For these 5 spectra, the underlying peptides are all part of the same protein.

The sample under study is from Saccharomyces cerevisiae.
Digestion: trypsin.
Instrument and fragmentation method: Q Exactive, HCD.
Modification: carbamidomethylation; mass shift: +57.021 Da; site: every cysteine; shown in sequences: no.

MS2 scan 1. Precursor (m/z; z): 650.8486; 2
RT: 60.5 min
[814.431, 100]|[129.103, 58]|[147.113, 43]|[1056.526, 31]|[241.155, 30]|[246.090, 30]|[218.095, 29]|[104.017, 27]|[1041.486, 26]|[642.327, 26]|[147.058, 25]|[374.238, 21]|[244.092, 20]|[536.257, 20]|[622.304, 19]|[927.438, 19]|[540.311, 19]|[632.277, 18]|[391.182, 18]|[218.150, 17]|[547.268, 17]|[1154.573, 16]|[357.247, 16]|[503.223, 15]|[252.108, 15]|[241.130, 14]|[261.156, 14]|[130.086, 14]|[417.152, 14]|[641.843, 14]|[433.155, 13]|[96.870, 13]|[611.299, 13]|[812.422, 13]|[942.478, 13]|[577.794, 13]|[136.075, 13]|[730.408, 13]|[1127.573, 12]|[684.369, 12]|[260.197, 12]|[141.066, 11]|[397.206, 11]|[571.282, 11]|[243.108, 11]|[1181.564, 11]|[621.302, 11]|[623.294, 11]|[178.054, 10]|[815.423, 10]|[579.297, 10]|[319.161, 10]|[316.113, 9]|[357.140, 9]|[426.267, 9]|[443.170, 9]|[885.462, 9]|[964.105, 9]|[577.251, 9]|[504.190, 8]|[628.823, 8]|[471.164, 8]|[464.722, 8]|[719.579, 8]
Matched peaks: y1-18 129.10 | y1-17 130.09 | y1 147.11 | b2-17 241.13 | y2 260.20 | y3 374.24 | b5 571.28 | b10^2 577.79 | precursor-18^2 641.84 | precursor-17^2 642.33 | b6 684.37 | y6 730.41 | b7 812.42 | b8 927.44 | b9 1041.49 | b10 1154.57
Candidate peptides:
- TRSPELQDNLK | very strong, 99%

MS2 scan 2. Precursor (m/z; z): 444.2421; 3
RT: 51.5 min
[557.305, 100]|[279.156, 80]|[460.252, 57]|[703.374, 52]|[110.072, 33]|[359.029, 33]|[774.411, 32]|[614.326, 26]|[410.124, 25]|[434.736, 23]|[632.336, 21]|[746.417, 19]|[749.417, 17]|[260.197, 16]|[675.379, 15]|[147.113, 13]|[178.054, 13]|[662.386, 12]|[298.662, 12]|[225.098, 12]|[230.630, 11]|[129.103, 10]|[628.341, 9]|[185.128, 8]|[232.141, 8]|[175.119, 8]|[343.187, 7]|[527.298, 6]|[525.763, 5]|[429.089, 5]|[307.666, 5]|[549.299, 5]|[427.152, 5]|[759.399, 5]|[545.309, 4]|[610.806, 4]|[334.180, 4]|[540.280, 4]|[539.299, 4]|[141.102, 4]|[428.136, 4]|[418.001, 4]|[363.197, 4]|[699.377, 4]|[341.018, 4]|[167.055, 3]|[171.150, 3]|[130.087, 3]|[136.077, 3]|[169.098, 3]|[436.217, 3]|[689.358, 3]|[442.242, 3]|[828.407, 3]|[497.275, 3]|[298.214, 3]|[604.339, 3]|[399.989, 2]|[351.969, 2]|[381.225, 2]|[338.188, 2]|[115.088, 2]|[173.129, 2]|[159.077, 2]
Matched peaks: internal-AP-28 141.10 | internal-SA 159.08 | internal-AP 169.10 | y1 175.12 | y4^2 230.63 | y5^2 279.16 | b6-18^2 307.67 | b7-18^2 343.19 | y3 363.20 | y4-18 442.24 | y4 460.25 | b5-18 527.30 | y5-18 539.30 | y5-17 540.28 | b5 545.31 | y5 557.31 | a6 604.34 | b6-18 614.33 | y6 628.34 | b6 632.34 | a7 675.38 | y7 699.38 | b7 703.37 | a8 746.42 | b8 774.41
Candidate peptides:
- RLSTSSAAPPTSR | very strong, 99%

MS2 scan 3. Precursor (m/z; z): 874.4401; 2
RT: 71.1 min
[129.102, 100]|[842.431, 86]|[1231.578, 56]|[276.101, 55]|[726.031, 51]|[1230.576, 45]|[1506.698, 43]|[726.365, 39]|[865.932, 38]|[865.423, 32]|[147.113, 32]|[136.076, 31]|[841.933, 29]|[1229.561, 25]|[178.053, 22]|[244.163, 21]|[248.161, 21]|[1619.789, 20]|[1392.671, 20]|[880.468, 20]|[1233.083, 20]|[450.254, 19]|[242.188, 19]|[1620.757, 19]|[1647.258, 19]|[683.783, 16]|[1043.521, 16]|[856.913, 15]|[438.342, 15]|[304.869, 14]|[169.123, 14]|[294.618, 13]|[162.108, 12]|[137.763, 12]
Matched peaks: y1-18 129.10 | imm. Y 136.08 | y1 147.11 | b2 242.19 | y2 248.16 | y4 450.25 | precursor-18^2 865.42 | precursor-17^2 865.93 | y8 880.47 | y9 1043.52 | y12 1392.67 | y13 1506.70 | y14 1619.79
Candidate peptides:
- KINGYEYVETTTTTK | very strong, 99%

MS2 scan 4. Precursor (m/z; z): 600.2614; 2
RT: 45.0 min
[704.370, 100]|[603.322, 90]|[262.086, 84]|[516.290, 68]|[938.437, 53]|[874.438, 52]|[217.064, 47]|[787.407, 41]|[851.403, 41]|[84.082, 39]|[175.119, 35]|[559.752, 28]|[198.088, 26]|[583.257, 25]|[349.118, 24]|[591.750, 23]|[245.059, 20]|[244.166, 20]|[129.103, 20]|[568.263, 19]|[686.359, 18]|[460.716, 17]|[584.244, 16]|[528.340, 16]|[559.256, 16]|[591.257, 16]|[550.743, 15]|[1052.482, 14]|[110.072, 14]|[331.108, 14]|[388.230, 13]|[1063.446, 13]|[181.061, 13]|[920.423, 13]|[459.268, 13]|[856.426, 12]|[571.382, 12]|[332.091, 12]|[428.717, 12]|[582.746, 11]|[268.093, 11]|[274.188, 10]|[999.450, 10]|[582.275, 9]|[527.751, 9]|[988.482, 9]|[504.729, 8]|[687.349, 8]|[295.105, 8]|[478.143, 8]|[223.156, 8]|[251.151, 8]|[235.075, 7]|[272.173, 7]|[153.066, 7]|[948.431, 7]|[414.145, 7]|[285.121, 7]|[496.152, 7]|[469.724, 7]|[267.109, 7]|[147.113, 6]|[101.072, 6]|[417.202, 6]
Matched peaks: y1 175.12 | b2-64 198.09 | internal-SM(+15.99)-18 217.06 | internal-SM(+15.99) 235.08 | b2-17 245.06 | b2 262.09 | y2 274.19 | b3-64 285.12 | b3-18 331.11 | b3-17 332.09 | b3 349.12 | y3 388.23 | y8-18^2 417.20 | y4 459.27 | y9-18^2 460.72 | y9^2 469.72 | b4-18 478.14 | b4 496.15 | y5 516.29 | precursor-64^2 568.26 | precursor-18^2 591.26 | precursor-17^2 591.75 | y6 603.32 | y7-18 686.36 | y7-17 687.35 | y7 704.37 | y8-64 787.41 | y8 851.40 | y9-64 874.44 | y9-18 920.42 | y9 938.44 | y10-64 988.48 | y10 1052.48
Candidate peptides:
- M(+15.99)NSM(+15.99)TSGANVR | very strong, 99%

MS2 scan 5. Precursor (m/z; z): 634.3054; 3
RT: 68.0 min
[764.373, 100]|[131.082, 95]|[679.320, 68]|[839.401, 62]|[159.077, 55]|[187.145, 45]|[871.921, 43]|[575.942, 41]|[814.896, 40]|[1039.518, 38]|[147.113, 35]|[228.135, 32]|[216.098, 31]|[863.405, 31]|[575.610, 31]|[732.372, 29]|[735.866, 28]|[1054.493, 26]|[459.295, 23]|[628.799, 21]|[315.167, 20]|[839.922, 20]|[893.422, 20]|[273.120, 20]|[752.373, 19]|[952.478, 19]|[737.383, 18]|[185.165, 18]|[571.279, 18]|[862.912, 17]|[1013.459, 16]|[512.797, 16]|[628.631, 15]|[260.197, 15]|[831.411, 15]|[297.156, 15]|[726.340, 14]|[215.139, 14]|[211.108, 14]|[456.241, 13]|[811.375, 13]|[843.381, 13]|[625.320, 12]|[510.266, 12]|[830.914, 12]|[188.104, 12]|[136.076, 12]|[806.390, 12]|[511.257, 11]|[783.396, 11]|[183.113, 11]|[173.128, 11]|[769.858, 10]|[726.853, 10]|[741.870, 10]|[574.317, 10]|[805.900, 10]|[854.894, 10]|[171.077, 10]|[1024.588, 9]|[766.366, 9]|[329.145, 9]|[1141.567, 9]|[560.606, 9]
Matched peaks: a2 131.08 | imm. Y 136.08 | y1 147.11 | b2 159.08 | internal-LT-28 187.15 | internal-NT-28 188.10 | internal-LT 215.14 | internal-NT 216.10 | y2 260.20 | b3 273.12 | y4 459.30 | y9^2 571.28 | y5 574.32 | precursor-17^3 628.63 | y10^2 628.80 | y11^2 679.32 | y12-18^2 726.85 | y13-64^2 732.37 | y12^2 735.87 | y6 737.38 | y13^2 764.37 | y14-18^2 805.90 | y14-17^2 806.39 | y14^2 814.90 | y15-64^2 839.92 | y15-18^2 862.91 | y15-17^2 863.41 | y15^2 871.92 | y8 1013.46 | y9 1141.57
Candidate peptides:
- SANTGLTDKEM(+15.99)YDQALK | very strong, 99%

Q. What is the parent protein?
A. Meiotic sister-chromatid recombination protein 3 (MSC3, Q05812).

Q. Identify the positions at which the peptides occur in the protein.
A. RLSTSSAAPPTSR (78-90), MNSMTSGANVR (125-135), KINGYEYVETTTTTK (180-194), SANTGLTDKEMYDQALK (450-466), TRSPELQDNLK (646-656).

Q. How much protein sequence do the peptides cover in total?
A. The coverage comes to 67 of 728 residues, or 9%.